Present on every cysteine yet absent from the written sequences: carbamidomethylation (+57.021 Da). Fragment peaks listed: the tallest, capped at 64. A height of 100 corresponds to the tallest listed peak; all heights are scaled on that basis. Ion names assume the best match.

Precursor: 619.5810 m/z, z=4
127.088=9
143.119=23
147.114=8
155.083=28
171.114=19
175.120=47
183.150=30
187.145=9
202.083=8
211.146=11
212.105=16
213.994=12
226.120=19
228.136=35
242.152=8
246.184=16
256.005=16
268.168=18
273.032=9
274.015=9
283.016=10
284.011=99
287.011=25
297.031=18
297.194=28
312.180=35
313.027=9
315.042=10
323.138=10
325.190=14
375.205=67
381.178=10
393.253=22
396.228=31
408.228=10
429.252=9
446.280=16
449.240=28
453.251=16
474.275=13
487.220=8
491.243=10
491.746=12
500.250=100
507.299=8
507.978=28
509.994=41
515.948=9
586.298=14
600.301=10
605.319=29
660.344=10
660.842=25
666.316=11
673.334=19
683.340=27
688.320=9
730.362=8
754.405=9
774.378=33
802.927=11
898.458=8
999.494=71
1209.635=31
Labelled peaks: 127.088 = int GP-CO; 143.119 = a2; 155.083 = int GP; 171.114 = b2; 175.120 = y1; 183.150 = int PL-CO; 202.083 = int SN; 211.146 = int PL; 212.105 = int GPG; 226.120 = int QP; 228.136 = int NL; 242.152 = int LQ; 268.168 = int LGP; 312.180 = y2; 325.190 = int LGPG; 396.228 = int PGLQ; 449.240 = y3; 487.220 = b5; 491.243 = y8-H2O^2; 491.746 = y8-H2O^2 M+1; 500.250 = y8^2; 586.298 = y4; 600.301 = b6; 605.319 = y10^2; 660.344 = y11-H2O^2; 660.842 = y11-NH3^2; 673.334 = y5; 683.340 = b7-H2O; 688.320 = int PQTSHH; 754.405 = y13^2; 774.378 = y6; 802.927 = y14^2; 999.494 = y8; 1209.635 = y10
ID: VADSNLTLGPGLQPLPQTSHHHR 99%
Mods: none; Calculated monoisotopic mass: 2474.2779 Da; Intensity explained: 59%; Backbone bonds with an ion: 13 of 22; Source protein: Insulin-like 3 (INSL3, P51460); Residues: 80-102; Organism: Homo sapiens; Stretches of unproven order: V1-A2, D3-N5, T7-G9, G11-Q13, P14-L15, P16-Q17

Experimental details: The sample was obtained from Homo sapiens. Ions fragmented via HCD.